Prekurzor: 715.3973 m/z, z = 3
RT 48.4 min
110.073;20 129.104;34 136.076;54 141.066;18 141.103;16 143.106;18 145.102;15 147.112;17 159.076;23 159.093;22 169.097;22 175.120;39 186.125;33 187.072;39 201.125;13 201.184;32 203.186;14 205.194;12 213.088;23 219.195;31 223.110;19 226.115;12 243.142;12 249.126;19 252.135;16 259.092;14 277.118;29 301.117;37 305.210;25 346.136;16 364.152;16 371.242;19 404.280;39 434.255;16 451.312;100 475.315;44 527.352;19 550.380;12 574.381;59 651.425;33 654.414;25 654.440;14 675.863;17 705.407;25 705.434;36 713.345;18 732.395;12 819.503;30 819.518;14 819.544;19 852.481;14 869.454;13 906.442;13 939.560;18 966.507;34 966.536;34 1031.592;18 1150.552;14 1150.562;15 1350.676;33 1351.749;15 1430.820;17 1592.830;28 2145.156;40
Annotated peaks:
- 451.312: y1 +K[iTRAQ8plex]
- 550.380: y2 +V
- 651.425: y3 +T
- 819.518: y5 +PA
- 1031.592: y7 +PD
- 404.280: b1 +[iTRAQ8plex]-V
- 475.315: b2 +A
- 574.381: b3 +V
- 705.434: b4 +M
- 852.481: b5 +F
- 966.536: b6 +N
- 305.210: intact tag
Likeliest peptide: [iTRAQ8plex]-VAVMFNFPDPATVK[iTRAQ8plex] [99%]
PTMs: an iTRAQ 8-plex tag on the N-terminus and an iTRAQ 8-plex tag on K14 | Theoretical neutral mass: 2143.1961 Da | Intensity explained: 27% | Bond coverage: 11 of 13 | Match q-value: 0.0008 | Source protein: LPS responsive beige-like anchor protein (LRBA, A0ABI7YHW0) | Residues: 2164-2177 | Species: Felis catus | Order not fixed by the main ion series: P8-D9, P10-A11

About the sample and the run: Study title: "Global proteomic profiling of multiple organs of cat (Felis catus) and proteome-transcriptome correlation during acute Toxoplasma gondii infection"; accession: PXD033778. organism=Felis catus. Recorded for this sample: time: 7 days post-infection. Proteins were cut into peptides with trypsin. Acquisition instrument: TripleTOF 5600.